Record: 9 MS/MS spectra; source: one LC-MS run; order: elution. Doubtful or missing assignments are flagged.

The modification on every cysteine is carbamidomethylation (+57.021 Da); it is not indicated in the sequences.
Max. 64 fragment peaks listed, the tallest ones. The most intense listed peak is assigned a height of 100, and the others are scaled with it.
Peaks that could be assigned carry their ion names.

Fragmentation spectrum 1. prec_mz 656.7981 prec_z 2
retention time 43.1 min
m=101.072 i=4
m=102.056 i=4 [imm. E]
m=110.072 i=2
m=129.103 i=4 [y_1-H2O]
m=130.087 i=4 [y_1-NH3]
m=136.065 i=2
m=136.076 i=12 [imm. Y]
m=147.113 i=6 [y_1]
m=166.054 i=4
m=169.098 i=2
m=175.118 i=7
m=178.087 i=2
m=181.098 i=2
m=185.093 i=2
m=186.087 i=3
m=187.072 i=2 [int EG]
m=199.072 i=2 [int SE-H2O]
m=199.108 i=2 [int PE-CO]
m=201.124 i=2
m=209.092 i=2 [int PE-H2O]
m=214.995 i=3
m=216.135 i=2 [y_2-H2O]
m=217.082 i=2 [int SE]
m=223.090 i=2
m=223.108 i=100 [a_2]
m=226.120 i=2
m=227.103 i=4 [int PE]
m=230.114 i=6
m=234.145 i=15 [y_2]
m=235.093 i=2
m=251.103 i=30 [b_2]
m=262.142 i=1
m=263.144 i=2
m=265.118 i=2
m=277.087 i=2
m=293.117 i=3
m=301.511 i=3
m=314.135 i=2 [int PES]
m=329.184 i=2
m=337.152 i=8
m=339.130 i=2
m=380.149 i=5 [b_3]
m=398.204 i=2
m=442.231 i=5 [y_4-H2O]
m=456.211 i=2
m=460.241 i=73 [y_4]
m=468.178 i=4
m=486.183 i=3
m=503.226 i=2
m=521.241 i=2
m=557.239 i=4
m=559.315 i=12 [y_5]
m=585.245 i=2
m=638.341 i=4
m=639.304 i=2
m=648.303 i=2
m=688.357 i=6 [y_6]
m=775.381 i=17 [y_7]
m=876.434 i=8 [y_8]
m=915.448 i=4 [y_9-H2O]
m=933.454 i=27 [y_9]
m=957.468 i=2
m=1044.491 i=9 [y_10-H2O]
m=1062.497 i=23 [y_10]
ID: SYEGTSEVPESK
Reliability: 99%

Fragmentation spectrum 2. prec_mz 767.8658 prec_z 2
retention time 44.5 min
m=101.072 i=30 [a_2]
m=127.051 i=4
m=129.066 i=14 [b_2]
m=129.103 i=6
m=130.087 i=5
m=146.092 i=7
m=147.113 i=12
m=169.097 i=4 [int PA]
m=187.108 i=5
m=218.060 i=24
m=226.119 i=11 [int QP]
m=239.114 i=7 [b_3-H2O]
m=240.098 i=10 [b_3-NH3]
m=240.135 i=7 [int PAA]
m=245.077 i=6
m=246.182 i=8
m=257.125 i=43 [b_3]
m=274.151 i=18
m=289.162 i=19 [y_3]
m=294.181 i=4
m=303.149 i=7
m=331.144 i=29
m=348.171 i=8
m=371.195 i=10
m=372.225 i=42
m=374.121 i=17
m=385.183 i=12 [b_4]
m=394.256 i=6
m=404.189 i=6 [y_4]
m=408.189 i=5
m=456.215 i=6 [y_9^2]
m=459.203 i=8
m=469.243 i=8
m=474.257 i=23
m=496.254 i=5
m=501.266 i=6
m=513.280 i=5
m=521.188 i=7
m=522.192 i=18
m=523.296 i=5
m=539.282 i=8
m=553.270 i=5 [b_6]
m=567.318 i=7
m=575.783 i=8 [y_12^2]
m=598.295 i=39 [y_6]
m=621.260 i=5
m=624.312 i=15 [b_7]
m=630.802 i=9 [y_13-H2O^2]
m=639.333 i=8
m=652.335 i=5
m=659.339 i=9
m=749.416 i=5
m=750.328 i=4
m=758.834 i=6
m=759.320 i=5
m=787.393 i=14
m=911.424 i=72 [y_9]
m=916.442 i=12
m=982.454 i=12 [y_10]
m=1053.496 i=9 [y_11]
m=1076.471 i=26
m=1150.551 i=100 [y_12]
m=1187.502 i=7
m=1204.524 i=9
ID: GAQQPAAPSEPPDGGR
Reliability: 99%

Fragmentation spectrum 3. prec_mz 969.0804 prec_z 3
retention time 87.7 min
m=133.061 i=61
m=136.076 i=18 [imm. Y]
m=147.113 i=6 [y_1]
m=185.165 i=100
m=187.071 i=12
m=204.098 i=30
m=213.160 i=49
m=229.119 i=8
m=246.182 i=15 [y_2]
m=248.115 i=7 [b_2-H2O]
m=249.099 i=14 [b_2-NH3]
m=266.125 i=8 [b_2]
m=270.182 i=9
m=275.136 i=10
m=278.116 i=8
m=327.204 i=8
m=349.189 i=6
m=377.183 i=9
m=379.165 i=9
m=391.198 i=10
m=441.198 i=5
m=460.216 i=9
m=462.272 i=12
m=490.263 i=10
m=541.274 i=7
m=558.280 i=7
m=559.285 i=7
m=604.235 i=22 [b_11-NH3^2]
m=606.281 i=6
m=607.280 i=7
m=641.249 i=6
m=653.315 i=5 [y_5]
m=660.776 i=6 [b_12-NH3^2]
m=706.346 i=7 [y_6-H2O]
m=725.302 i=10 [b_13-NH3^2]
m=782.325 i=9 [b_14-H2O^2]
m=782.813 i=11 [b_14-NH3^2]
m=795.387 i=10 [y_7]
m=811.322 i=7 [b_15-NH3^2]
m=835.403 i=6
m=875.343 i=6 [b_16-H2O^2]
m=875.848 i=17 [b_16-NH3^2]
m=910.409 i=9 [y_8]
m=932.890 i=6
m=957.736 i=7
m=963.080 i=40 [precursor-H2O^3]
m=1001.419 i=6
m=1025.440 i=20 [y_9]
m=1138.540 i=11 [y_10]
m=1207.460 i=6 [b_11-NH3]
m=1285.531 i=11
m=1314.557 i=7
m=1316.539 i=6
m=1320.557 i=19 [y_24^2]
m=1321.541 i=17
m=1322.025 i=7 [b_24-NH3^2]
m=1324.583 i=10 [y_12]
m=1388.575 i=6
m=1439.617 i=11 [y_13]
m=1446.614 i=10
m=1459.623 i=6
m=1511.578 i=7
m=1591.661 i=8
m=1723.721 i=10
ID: QHAGDEREDGELEDGEIDDAAYEDVK
Reliability: 90%

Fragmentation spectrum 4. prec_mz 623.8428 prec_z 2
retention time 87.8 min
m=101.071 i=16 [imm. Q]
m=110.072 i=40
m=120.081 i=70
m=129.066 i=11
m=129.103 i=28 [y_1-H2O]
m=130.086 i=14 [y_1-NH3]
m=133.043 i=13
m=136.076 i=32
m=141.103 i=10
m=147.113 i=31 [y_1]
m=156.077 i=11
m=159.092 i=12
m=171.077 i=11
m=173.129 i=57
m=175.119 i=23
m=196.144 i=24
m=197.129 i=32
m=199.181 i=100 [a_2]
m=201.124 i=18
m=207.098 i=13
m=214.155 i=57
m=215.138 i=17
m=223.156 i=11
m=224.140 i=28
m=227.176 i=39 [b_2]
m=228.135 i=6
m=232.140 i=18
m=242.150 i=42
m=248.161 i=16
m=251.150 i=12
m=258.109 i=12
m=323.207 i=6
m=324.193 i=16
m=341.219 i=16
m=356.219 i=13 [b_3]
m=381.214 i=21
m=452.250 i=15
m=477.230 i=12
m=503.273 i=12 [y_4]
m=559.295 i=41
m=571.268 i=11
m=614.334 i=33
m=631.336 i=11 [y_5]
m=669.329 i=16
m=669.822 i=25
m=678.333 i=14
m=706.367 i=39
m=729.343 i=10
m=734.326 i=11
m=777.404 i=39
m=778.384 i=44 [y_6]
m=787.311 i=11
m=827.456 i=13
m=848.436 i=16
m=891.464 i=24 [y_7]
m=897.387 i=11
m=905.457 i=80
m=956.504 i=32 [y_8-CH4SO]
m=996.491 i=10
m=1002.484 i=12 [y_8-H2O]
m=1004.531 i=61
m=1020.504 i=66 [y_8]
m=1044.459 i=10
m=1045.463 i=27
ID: IIEIM(+15.99)QDIQK
Reliability: 90%

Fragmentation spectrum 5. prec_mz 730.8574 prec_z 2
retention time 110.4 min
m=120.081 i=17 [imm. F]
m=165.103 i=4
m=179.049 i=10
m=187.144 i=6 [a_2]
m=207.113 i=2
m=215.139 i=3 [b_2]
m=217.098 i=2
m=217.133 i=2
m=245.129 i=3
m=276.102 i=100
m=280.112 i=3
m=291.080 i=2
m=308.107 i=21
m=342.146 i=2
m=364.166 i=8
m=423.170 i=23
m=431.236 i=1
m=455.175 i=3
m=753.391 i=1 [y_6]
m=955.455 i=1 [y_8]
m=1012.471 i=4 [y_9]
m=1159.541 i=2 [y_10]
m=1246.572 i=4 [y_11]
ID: TLSFGSDLNYSTR
Reliability: 90%

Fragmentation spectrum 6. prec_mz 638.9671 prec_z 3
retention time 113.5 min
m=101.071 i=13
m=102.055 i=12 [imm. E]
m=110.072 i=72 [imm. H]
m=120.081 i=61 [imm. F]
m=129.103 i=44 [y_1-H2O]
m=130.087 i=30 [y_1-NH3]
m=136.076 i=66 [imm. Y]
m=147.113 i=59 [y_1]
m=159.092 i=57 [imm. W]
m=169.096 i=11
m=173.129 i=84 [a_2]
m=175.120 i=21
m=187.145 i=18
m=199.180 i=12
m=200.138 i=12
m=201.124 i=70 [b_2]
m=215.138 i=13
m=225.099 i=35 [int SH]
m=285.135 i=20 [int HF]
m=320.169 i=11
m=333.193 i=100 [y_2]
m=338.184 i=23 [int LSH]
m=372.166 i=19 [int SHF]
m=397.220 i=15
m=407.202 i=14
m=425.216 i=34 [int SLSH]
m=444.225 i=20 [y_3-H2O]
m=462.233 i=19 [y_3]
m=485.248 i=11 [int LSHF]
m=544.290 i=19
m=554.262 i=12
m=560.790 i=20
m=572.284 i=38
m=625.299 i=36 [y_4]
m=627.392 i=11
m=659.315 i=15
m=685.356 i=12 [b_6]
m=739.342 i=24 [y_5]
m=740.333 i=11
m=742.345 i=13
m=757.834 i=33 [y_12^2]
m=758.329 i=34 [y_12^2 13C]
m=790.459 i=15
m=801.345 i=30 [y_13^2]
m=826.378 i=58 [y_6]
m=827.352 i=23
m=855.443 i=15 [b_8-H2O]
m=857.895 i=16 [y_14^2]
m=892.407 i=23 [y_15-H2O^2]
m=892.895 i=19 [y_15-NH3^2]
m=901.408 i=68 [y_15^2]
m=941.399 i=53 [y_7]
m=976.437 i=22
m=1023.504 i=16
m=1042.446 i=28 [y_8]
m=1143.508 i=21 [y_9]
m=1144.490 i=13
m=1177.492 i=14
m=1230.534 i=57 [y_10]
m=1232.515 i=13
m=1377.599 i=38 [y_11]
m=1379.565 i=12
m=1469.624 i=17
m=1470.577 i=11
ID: ISLSHFSTTDSNYEWK
Reliability: 99%

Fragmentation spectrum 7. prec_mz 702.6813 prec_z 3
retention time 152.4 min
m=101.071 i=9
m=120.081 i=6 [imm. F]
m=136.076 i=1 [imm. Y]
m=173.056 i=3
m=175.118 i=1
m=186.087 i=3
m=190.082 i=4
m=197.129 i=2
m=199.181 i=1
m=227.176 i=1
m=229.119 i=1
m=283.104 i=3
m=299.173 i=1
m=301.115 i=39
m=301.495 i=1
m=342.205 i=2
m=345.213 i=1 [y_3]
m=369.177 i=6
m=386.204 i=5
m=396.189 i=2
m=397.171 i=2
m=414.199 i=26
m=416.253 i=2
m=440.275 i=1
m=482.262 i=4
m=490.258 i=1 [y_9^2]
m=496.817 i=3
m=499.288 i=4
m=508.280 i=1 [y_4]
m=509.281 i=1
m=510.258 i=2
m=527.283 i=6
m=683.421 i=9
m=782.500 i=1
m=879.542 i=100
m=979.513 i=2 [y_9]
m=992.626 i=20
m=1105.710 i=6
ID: YTDLTSLDAFPSSTVYPTK
Reliability: 60%

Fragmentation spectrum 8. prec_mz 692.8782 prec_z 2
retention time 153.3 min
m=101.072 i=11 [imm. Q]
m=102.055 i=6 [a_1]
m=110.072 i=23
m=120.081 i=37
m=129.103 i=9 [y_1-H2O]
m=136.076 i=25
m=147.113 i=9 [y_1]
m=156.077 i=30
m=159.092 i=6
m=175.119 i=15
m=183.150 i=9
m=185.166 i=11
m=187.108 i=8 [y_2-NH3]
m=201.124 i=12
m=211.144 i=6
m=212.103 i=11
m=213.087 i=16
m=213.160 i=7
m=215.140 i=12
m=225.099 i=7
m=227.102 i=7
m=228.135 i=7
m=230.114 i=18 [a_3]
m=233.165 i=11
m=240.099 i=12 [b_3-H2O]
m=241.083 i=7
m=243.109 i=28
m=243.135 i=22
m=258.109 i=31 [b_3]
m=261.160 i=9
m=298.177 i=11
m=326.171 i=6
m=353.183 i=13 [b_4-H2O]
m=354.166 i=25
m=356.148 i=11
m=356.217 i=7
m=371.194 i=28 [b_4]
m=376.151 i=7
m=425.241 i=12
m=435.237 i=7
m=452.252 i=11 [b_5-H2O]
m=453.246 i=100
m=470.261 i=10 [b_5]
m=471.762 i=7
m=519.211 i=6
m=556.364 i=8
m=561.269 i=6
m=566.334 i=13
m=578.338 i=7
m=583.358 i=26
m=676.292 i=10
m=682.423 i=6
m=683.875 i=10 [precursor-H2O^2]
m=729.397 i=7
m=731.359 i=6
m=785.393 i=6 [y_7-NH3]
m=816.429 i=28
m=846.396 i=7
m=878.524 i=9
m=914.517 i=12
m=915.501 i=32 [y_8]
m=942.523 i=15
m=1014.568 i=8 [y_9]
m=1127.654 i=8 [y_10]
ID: EAGIVLQENINGK
Reliability: 90%

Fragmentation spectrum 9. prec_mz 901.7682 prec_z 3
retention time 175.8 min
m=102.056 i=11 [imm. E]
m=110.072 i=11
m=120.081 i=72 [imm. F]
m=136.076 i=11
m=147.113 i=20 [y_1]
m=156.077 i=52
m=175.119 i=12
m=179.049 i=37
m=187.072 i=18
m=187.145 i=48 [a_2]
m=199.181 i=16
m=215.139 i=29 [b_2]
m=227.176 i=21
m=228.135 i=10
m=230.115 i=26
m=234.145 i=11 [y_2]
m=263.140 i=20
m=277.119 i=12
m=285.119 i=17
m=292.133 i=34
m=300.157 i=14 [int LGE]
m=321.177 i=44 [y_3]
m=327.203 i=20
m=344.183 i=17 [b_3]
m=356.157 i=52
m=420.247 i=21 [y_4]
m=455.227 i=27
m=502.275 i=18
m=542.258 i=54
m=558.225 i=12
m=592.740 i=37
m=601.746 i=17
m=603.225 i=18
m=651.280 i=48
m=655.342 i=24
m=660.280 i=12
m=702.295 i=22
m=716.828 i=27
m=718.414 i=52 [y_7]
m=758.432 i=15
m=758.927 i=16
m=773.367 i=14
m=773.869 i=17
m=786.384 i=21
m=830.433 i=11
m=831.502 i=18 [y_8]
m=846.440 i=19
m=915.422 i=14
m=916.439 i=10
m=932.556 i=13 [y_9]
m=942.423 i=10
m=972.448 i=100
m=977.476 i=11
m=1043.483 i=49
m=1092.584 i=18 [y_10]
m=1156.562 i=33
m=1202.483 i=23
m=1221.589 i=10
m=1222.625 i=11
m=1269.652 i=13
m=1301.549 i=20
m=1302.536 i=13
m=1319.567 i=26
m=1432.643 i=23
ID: TIELSDDDFLGEFECTLGQIVSSK
Reliability: 90%

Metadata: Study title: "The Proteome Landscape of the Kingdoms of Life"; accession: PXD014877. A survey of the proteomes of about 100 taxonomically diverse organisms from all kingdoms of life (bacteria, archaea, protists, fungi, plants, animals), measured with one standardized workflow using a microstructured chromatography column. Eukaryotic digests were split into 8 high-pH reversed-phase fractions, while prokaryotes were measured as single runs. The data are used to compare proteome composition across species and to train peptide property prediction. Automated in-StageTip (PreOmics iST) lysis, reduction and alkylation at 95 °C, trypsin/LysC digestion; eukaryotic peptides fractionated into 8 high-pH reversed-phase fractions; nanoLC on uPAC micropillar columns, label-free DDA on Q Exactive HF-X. Sample details: organism: Gallus gallus; fraction: high-pH fraction 7. The digestion used trypsin. The peptide ions were fragmented by HCD.